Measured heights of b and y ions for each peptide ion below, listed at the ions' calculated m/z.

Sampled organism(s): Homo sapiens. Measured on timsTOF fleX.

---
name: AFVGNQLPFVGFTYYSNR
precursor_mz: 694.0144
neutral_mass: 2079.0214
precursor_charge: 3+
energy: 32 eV
mz: [402.1878,489.2456,539.2573,617.3042,675.8275,702.3206,730.3882,803.3682,950.4366,974.5094,1007.4581,1073.5779,1253.5950,1277.6677]
ab: [0.760,0.433,0.808,0.586,0.558,0.779,0.702,1.000,0.481,0.240,0.615,0.154,0.394,0.365]
annotation: ["y6^2","b5","y4","b6","y11^2","y5","b7","y6","y7","b9","y8","b10","y10","b12"]

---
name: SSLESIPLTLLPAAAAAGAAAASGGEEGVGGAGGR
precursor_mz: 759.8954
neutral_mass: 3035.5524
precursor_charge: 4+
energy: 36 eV
mz: [474.2419,504.2300,616.2867,617.3141,630.3318,714.3668,759.3744,888.4170,928.4986,941.9537,945.4385,1002.4599,1041.5826,1089.4919,1160.5291,1231.5662,1373.6404]
ab: [0.693,0.738,1.000,0.386,0.261,0.898,0.534,0.943,0.625,0.727,0.273,0.125,0.853,0.841,0.727,0.352,0.250]
annotation: ["y6","b5","y15^2","b6","y8","b7","y9","y10","b9","y24^2","y11","y12","b10","y13","y14","y15","y17"]

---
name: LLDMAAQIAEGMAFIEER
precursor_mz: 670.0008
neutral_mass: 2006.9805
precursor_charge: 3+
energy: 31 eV
mz: [433.2041,473.2428,544.2800,546.2882,576.7713,693.3566,743.3756,856.4597,895.4342,952.4557,1081.4983,1113.5609,1152.5354]
ab: [0.308,0.974,0.564,0.551,0.641,0.795,0.705,0.923,0.795,0.192,0.987,1.000,0.128]
annotation: ["y3","b4","b5","y4","y10^2","y5","b7","b8","y7","y8","y9","b11","y10"]

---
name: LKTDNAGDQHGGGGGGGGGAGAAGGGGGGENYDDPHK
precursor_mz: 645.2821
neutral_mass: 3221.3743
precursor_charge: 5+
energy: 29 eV
mz: [284.1717,381.2245,458.2609,537.7280,540.7571,594.7495,611.2784,623.2602,643.3409,651.7709,654.8000,680.2816,683.3107,700.3624,711.8215,715.8002,740.3322,751.3187,768.8429,774.3417,779.8295,797.3536,832.8722,861.3829,872.3695,888.3846,896.9015,1043.4338,1074.4487,1131.4701,1188.4916,1359.5560]
ab: [0.076,0.630,0.408,0.841,0.624,0.408,0.611,0.879,0.490,0.764,0.828,0.522,0.420,0.363,0.624,0.663,0.618,0.682,0.599,0.669,0.382,0.331,0.535,1.000,0.408,0.204,0.484,0.293,0.439,0.229,0.350,0.236]
annotation: ["y2","y3","b4","y9^2","b10^2","y11^2","y5","y12^2","b6","y13^2","b14^2","y14^2","b15^2","b7","b16^2","y15^2","b17^2","y16^2","b18^2","y6","y17^2","b19^2","b20^2","b21^2","y20^2","y7","b22^2","y26^2","y9","y10","y11","y14"]

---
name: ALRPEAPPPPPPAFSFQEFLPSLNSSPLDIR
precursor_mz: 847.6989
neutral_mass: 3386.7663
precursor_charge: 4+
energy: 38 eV
mz: [288.2030,368.2110,416.7374,465.2638,513.7902,567.3250,599.8250,613.3668,638.3621,656.3670,700.3988,735.4148,763.4117,787.4308,832.4676,900.9752,901.4738,929.5203,965.4965,975.5020,1014.5579,1026.5731,1039.0308,1095.5728,1133.0812,1181.6075,1198.6426,1230.1339,1278.6603,1311.7267,1327.1866,1436.7371,1475.7529]
ab: [0.272,0.465,0.317,0.728,0.124,0.213,1.000,0.149,0.688,0.386,0.193,0.475,0.441,0.228,0.114,0.153,0.317,0.361,0.381,0.262,0.049,0.054,0.584,0.208,0.431,0.153,0.634,0.366,0.243,0.322,0.589,0.134,0.297]
annotation: ["y2","b7^2","b8^2","b9^2","b10^2","b5","y11^2","y5","b6","y12^2","y6","b7","b15^2","y7","b8","b17^2","y8","b9","b18^2","y17^2","y9","b10","b19^2","b20^2","y20^2","y21^2","y11","y22^2","y23^2","y12","y24^2","b27^2","y27^2"]

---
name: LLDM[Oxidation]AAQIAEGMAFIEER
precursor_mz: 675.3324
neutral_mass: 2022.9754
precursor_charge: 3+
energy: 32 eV
mz: [304.1616,433.2041,489.2378,546.2882,560.2748,631.3120,693.3566,697.3427,759.3705,764.3937,841.8975,872.4546,895.4342,943.4918,952.4557,1072.5343,1081.4983,1129.5558,1152.5354,1265.6195,1478.7018]
ab: [0.230,0.210,0.165,0.347,0.254,0.419,1.000,0.145,0.254,0.532,0.206,0.379,0.093,0.133,0.407,0.089,0.198,0.214,0.173,0.093,0.181]
annotation: ["y2","y3","b4","y4","b5","b6","y5","y12^2","b7","y6","y15^2","b8","y7","b9","y8","b10","y9","b11","y10","y11","b14"]

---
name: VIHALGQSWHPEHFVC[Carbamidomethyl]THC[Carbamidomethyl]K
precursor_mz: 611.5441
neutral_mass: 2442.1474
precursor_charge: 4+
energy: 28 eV
mz: [307.1435,350.2187,421.2558,444.2024,476.2124,544.7419,545.2501,565.2987,591.3613,657.7896,705.2807,726.3190,804.3491,806.4519,819.3586,862.8746,926.9039,949.9596,955.4147,992.5312,1011.9567,1088.4764,1314.5718,1355.6855]
ab: [0.500,0.652,0.819,0.507,1.000,0.645,0.377,0.659,0.420,0.420,0.449,0.703,0.239,0.478,0.420,0.826,0.355,0.659,0.674,0.398,0.478,0.072,0.355,0.145]
annotation: ["y2","b3","b4","y3","y7^2","y8^2","y4","b10^2","b6","y10^2","y5","y11^2","y6","b8","y12^2","y13^2","y14^2","b16^2","y15^2","b9","y16^2","y8","y10","b12"]

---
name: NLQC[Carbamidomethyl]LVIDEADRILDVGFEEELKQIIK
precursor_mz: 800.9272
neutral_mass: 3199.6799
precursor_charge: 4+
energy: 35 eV
mz: [260.1969,356.1928,516.2235,629.3076,629.4344,714.3510,716.9059,728.3760,742.5186,770.8931,774.4194,827.4351,841.4600,965.5540,1036.5277,1123.1073,1237.1628,1333.7362,1343.2391,1414.7103]
ab: [0.474,0.675,0.465,0.219,0.351,0.746,0.842,0.553,0.482,0.518,1.000,0.544,0.702,0.500,0.263,0.982,0.710,0.202,0.184,0.605]
annotation: ["y2","b3","b4","b5","y5","b12^2","y12^2","b6","y6","b13^2","y13^2","b14^2","b7","y16^2","b18^2","y19^2","y21^2","y11","y23^2","b24^2"]

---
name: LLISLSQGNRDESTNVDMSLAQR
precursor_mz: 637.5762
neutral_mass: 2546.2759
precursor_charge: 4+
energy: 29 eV
mz: [303.1775,374.2146,487.2987,540.3755,574.3307,599.3329,627.4076,663.8542,705.3712,707.3702,757.8941,814.9155,820.3982,864.4498,896.9158,921.9633,960.9451,987.4835,1004.4611,1033.5095]
ab: [0.479,0.711,0.465,0.408,0.493,1.000,0.591,0.514,0.479,0.634,0.430,0.627,0.824,0.648,0.521,0.479,0.232,0.458,0.514,0.549]
annotation: ["y2","y3","y4","b5","y5","b11^2","b6","b12^2","y6","b13^2","b14^2","b15^2","y7","b16^2","y16^2","b17^2","y17^2","b18^2","y18^2","y9"]

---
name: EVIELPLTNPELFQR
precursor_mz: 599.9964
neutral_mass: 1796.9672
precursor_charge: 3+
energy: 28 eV
mz: [229.1183,303.1775,342.2024,395.2163,450.2459,452.2378,471.2449,563.3300,584.3290,607.8300,664.3721,681.3818,692.3726,728.8934,785.4354,789.4254,794.4658,895.5135,903.4683,1004.5160,1009.5565,1117.6000,1214.6528]
ab: [0.350,0.410,0.375,0.455,0.285,0.395,0.455,0.310,0.555,0.580,0.650,0.245,0.265,0.435,0.475,1.000,0.240,0.250,0.565,0.260,0.630,0.420,0.160]
annotation: ["b2","y2","b3","y6^2","y3","y7^2","b4","y4","b5","y10^2","y11^2","b6","y5","y12^2","y13^2","y6","b7","b8","y7","y8","b9","y9","y10"]

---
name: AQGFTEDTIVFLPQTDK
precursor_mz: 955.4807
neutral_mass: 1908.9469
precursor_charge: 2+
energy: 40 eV
mz: [363.1874,505.2405,588.2988,634.2831,701.3828,848.4512,947.5197,963.4418,1209.5786,1276.6783]
ab: [0.485,0.763,1.000,0.113,0.536,0.237,0.103,0.722,0.516,0.423]
annotation: ["y3","b5","y5","b6","y6","y7","y8","b9","b11","y11"]

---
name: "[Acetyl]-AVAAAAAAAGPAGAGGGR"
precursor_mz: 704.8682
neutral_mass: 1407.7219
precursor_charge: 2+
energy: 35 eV
mz: [284.1605,355.1976,426.2347,474.2419,497.2718,568.3090,639.3461,642.3318,699.3533,710.3832,770.3904,841.4275,912.4646,983.5017,1054.5388,1196.6130]
ab: [0.555,0.655,1.000,0.538,0.832,0.630,0.361,0.361,0.672,0.428,0.445,0.731,0.655,0.084,0.395,0.168]
annotation: ["b3","b4","b5","y6","b6","b7","b8","y8","y9","b9","y10","y11","y12","y13","y14","y16"]

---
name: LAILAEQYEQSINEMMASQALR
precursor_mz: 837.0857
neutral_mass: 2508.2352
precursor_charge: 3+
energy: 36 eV
mz: [288.2030,298.2125,487.2987,574.3307,575.7708,611.3763,645.3679,739.4349,739.8582,776.4083,907.4488,1014.4617,1031.5408,1036.4915,1049.9802,1106.5223,1150.5343,1159.5994,1246.6313,1478.7090]
ab: [1.000,0.625,0.320,0.969,0.609,0.320,0.508,0.688,0.766,0.359,0.250,0.406,0.258,0.211,0.641,0.508,0.250,0.516,0.336,0.078]
annotation: ["y2","b3","y4","y5","y10^2","b6","y6","b7","y13^2","y7","y8","y17^2","b9","y9","y18^2","y19^2","y10","b10","b11","y13"]